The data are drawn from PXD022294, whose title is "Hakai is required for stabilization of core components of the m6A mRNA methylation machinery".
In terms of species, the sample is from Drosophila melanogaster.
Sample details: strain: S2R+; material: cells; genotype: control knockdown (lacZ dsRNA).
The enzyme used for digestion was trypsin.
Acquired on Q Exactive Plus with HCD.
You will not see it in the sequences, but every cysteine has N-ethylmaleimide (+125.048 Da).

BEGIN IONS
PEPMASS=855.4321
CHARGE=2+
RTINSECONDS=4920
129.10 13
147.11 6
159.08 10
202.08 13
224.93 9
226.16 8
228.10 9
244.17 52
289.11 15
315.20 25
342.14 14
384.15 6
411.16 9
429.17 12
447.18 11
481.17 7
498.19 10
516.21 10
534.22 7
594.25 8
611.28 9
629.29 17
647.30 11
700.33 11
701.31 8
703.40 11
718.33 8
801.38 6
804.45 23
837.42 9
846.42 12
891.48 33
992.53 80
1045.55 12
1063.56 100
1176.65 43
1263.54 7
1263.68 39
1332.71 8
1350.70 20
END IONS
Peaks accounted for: y1 at 147.11, y2 at 244.17, y3 at 315.20, y7 at 703.40, y8 at 804.45, y9 at 891.48, y10 at 992.53, y11 at 1063.56, y12 at 1176.65, y13 at 1263.68, y14 at 1350.70, b2 at 159.08, b5 at 447.18, b6 at 534.22, b7 at 647.30, b8 at 718.33, y1-H2O at 129.10, y2-H2O at 226.16, y11-H2O at 1045.55, y14-H2O at 1332.71, b3-H2O at 228.10, b4-H2O at 342.14, b5-H2O at 429.17, b6-H2O at 516.21, b7-H2O at 629.29, b8-H2O at 700.33, b8-NH3 at 701.31, b9-H2O at 801.38, precursor-H2O++ at 846.42, SN internal at 202.08, SSN internal at 289.11
Best candidate: ASSNSSLATSTSTSLAPK
Match confidence: high
Modifications: none
Chemical formula: C69H120N20O30
Theoretical neutral mass: 1708.8479 Da
Precursor mass error: +1.0 ppm
Share of listed intensity explained: 90%
Cleavages seen: 12 of 17
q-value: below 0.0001
Residues whose order the peaks leave open: A1-S2, S3-N4, S12-L15